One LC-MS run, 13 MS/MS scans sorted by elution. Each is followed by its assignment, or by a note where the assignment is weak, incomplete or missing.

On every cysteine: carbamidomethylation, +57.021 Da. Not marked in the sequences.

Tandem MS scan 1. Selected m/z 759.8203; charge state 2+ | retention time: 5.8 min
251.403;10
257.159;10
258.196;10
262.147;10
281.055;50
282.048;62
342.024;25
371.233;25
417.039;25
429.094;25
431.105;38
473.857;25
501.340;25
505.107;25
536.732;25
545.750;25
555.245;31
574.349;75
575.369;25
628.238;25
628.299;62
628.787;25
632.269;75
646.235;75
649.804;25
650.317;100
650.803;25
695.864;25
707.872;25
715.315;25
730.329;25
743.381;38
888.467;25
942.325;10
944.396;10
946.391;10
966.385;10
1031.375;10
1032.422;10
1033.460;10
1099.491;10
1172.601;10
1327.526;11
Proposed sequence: not identified

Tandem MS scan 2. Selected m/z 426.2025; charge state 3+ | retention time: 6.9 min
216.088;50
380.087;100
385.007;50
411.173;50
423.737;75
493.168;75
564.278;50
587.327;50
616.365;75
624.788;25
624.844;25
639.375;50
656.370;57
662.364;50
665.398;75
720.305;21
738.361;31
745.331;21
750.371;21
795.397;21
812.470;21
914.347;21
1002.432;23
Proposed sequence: none found

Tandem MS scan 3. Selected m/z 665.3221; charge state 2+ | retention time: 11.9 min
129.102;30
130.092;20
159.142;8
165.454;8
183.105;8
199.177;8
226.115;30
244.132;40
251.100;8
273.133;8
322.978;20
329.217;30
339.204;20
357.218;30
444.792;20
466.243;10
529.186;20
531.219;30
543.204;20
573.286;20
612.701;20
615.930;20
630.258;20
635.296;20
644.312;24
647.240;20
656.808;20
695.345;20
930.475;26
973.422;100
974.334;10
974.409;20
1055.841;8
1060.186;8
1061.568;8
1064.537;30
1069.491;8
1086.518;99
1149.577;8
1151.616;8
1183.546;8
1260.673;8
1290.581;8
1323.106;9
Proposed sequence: DKIYDEANAYK
Confidence in the match: very low, 35%
Assignments:
695.35 y6
973.42 y8
1086.52 y9
244.13 b2
357.22 b3
635.30 b5
1183.55 b10
129.10 y1-H2O
1069.49 y9-NH3
226.12 b2-H2O
339.20 b3-H2O
329.22 a3
656.81 p-NH3++

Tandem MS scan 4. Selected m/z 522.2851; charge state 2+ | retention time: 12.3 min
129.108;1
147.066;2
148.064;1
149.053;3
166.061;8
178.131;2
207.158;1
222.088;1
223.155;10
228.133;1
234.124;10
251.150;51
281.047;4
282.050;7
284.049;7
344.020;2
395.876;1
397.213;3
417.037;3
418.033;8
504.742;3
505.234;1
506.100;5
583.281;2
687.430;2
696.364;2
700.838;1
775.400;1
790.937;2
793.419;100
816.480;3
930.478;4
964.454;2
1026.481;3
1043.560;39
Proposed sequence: LHPLSSSFR
Confidence in the match: fairly high, 85%
Assignments:
583.28 y5
696.36 y6
793.42 y7
397.21 y7++
930.48 y8
251.15 b2
223.16 a2
1043.56 p

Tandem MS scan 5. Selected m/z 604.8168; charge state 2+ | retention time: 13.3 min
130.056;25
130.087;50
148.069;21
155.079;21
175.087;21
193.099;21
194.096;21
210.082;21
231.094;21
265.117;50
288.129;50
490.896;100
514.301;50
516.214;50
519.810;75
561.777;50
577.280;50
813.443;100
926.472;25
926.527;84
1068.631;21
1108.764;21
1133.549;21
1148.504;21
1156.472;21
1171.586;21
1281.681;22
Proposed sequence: no confident match

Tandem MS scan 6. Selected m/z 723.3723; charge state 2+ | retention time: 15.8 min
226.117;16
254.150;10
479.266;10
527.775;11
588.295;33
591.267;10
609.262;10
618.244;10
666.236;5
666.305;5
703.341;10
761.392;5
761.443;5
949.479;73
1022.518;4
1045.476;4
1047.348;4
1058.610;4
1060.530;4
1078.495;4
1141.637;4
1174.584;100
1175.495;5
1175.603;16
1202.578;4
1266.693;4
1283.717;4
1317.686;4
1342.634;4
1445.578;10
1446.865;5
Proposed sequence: unidentified

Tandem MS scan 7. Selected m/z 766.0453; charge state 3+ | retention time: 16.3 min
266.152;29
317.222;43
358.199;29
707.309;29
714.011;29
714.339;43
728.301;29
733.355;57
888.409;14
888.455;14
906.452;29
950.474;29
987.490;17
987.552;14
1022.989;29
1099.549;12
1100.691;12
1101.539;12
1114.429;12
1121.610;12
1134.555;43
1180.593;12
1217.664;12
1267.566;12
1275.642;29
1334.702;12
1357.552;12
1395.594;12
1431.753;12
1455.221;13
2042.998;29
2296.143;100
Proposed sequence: VGPSGSFENDKGGYVDVRDVAK
Confidence in the match: low, 60%
Assignments:
317.22 y3
1121.61 y10
906.45 y16++
2043.00 y19
2296.14 p

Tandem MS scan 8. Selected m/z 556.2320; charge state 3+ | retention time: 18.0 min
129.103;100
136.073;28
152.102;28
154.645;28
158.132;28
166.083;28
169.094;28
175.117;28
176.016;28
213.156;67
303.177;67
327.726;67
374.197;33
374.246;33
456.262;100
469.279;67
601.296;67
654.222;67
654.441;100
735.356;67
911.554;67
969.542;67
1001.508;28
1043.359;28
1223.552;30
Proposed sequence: unassigned

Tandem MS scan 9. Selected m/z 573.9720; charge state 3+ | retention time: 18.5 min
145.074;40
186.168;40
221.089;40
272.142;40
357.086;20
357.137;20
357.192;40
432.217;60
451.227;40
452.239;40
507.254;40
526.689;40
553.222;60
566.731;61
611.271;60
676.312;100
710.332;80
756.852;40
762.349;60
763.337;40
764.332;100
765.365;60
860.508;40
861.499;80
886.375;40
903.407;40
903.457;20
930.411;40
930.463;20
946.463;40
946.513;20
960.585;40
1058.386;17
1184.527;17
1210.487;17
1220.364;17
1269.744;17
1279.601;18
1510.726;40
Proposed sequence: no confident match

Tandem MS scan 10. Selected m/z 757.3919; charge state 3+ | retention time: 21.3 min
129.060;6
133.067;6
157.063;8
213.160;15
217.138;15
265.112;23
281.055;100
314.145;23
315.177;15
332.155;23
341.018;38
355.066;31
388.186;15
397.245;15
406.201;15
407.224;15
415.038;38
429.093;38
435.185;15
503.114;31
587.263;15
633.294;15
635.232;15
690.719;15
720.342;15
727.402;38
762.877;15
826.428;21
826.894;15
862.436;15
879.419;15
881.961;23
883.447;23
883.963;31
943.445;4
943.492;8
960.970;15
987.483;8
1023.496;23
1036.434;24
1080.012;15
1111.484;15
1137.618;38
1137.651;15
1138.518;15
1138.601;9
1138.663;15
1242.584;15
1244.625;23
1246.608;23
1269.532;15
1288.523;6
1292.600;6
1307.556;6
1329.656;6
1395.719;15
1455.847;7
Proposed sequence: EYLVIEQEEPAEIPETKPR
Confidence in the match: medium, 80%
Assignments:
727.40 y6
1137.62 y10
1395.72 y12
826.89 y14++
883.45 y15++
406.20 b3
388.19 b3-H2O
987.48 b8-NH3
265.11 a2

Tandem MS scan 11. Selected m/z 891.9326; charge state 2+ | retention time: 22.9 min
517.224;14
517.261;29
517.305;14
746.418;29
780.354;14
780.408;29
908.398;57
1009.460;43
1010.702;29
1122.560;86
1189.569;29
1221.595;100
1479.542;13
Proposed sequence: QNYGVVLTGGSCAGFPR
Confidence in the match: low, 60%
Assignments:
908.40 y9
1009.46 y10
1221.60 y12

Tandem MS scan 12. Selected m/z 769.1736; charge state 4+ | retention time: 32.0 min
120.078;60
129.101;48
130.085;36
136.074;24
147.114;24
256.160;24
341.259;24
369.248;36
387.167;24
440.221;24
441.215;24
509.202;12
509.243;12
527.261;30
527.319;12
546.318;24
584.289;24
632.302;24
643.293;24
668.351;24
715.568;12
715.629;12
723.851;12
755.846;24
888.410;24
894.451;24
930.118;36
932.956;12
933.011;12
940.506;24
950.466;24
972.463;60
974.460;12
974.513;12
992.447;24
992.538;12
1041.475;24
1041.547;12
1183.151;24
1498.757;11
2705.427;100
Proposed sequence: no peptide assigned

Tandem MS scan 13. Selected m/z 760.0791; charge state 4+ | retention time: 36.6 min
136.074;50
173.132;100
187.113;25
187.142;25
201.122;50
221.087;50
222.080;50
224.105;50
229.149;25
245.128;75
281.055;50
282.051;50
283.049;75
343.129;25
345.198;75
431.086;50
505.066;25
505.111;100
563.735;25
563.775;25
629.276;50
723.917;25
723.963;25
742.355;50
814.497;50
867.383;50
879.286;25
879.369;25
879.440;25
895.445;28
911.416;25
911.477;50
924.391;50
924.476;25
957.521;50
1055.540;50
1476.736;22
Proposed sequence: unidentified

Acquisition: Conditions of this sample: organism: Schwanniomyces etchellsii; strain: CECT 11406; material: yeast cells. The digesting enzyme was trypsin. Acquisition was done on TripleTOF 6600+.